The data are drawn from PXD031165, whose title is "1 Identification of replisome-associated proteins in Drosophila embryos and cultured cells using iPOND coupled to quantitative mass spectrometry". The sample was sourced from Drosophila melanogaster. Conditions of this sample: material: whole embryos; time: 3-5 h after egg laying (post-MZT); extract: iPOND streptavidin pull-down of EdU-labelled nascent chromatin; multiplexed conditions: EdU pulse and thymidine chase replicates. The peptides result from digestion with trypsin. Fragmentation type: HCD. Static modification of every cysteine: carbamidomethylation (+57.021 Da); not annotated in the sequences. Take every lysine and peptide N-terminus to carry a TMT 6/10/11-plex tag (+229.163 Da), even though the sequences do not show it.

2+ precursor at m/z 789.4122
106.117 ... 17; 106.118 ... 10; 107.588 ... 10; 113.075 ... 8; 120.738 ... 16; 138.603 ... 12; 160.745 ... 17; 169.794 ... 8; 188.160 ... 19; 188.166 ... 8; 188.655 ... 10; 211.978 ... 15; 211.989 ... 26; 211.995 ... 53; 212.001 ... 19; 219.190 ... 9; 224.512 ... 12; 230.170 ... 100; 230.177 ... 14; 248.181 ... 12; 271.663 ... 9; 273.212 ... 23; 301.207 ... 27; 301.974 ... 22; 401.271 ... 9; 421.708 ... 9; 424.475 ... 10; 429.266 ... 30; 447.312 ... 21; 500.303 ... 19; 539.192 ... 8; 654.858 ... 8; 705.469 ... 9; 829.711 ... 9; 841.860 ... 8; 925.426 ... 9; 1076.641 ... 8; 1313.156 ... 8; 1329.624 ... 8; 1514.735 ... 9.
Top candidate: AQATGNDEDAK (confidence 90%)
Modified residues: only the fixed ones; Chemical formula: C59[13C]8H110N16[15N]2O25; Calculated mass: 1576.8099 Da; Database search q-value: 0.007; Source protein: ATP-dependent helicase brm (brm, P25439); Position in protein: 720-730; Measured neutral mass: 1576.810 Da
Marked peaks:
106.117 ... 17 unknown; 106.118 ... 10 unknown; 107.588 ... 10 unknown; 113.075 ... 8 unknown; 120.738 ... 16 unknown; 138.603 ... 12 unknown; 160.745 ... 17 unknown; 169.794 ... 8 unknown; 188.160 ... 19 unknown; 188.166 ... 8 unknown; 188.655 ... 10 unknown; 211.978 ... 15 unknown; 211.989 ... 26 unknown; 211.995 ... 53 unknown; 212.001 ... 19 unknown; 219.190 ... 9 unknown; 224.512 ... 12 unknown; 230.170 ... 100 cleaved tag; 230.177 ... 14 unknown; 248.181 ... 12 unknown; 271.663 ... 9 unknown; 273.212 ... 23 a1; 301.207 ... 27 b1; 301.974 ... 22 unknown; 401.271 ... 9 a2; 421.708 ... 9 unknown; 424.475 ... 10 unknown; 429.266 ... 30 b2; 447.312 ... 21 y2; 500.303 ... 19 b3; 539.192 ... 8 unknown; 654.858 ... 8 unknown; 705.469 ... 9 unknown; 829.711 ... 9 unknown; 841.860 ... 8 unknown; 925.426 ... 9 unknown; 1076.641 ... 8 unknown; 1313.156 ... 8 unknown; 1329.624 ... 8 unknown; 1514.735 ... 9 unknown.